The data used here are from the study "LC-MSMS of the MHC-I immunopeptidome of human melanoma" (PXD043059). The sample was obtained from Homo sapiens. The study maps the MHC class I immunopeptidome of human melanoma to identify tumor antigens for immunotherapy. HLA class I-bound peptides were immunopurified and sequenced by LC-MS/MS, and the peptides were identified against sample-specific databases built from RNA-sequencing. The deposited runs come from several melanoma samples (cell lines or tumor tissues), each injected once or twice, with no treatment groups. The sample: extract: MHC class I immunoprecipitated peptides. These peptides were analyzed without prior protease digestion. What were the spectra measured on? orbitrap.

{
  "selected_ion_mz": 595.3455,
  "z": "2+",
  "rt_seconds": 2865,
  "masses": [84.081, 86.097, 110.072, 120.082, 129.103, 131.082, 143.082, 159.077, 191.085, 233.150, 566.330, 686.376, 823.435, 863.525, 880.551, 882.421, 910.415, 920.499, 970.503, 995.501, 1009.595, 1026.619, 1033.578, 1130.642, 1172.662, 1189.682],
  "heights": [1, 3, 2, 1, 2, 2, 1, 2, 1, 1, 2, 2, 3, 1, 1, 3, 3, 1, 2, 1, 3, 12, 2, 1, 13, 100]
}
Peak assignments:
* 86.10 = imm L/I
* 863.53 = b(8)-NH3
* 880.55 = b(8)
* 920.50 = y(8)
* 1033.58 = y(9)
* 1189.68 = precursor
Call: RLLGIGRNQY (90%)
Formula: C52H88N18O14; Precursor error: +3.1 ppm; Explained intensity: 64%; Bonds covered: 3 of 9; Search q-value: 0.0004; From protein: Protein FAM91A1 (FAM91A1, Q658Y4); Position in protein: 125-134; Taxon: Homo sapiens
Probable co-eluting peptide: SMFHNRHLF (2+, m/z 594.79): y(5) 686.38, y(6) 823.44, b(7) 910.42, y(7) 970.50